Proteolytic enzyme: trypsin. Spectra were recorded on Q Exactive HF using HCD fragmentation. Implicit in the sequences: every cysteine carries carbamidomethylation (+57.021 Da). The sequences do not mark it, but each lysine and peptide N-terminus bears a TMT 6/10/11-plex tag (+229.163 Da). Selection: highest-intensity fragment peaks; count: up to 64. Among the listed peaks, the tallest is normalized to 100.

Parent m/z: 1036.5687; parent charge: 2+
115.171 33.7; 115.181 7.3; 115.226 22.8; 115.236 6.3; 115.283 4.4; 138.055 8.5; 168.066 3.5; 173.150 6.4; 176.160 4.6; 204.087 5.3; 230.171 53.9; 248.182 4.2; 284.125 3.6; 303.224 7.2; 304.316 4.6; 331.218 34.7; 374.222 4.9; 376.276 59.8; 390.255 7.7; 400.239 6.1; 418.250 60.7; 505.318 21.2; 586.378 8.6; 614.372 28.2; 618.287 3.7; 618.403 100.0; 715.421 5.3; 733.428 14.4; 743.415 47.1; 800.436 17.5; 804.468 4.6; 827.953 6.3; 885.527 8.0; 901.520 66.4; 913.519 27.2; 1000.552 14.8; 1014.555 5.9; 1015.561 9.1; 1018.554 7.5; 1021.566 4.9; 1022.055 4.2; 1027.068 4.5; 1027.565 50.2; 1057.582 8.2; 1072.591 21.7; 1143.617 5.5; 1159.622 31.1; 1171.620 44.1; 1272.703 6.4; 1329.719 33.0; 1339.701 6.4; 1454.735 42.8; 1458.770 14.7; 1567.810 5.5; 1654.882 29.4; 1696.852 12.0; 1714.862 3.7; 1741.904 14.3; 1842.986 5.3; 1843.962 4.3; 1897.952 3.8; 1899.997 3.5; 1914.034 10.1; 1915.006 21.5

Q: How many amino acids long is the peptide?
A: Length: 16 residues.

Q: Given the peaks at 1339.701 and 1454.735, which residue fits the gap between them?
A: A residue mass of 115.027, that of aspartate (D), matches the observed gap of 115.034.

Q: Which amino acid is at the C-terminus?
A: K = lysine.

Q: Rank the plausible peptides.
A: TSPVEGLSGNPADLEK
How sure: 0.99

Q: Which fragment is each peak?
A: 618.403 = y3, 901.520 = y6, 418.250 = b2, 376.276 = y1, 230.171 = whole tag, 1027.565 = prec-H2O++, 743.415 = b5, 1171.620 = b10, 1454.735 = b13, 331.218 = b1, 1329.719 = y11, 1159.622 = y9, 1654.882 = y14, 614.372 = b4, 913.519 = b7, 1072.591 = y8, 505.318 = y2, 800.436 = b6, 1000.552 = b8, 1458.770 = y12, 733.428 = y4, 1741.904 = y15, 1696.852 = b15, 1015.561 = y7, 586.378 = a4, 1057.582 = b9, 885.527 = a7, 390.255 = a2, 303.224 = a1, 1339.701 = b12, 1272.703 = y10, 827.953 = y14++, 400.239 = b2-H2O, 1567.810 = b14, 1143.617 = a10, 715.421 = y4-H2O, 804.468 = y5, 284.125 = int. PAD

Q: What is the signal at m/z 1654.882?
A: At m/z 1654.882: y14, corresponding to the last 14 residues (PVEGLSGNPADLEK), charge 1+.

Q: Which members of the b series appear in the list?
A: b1, b2, b4, b5, b6, b7, b8, b9, b10, b12, b13, b14 and b15.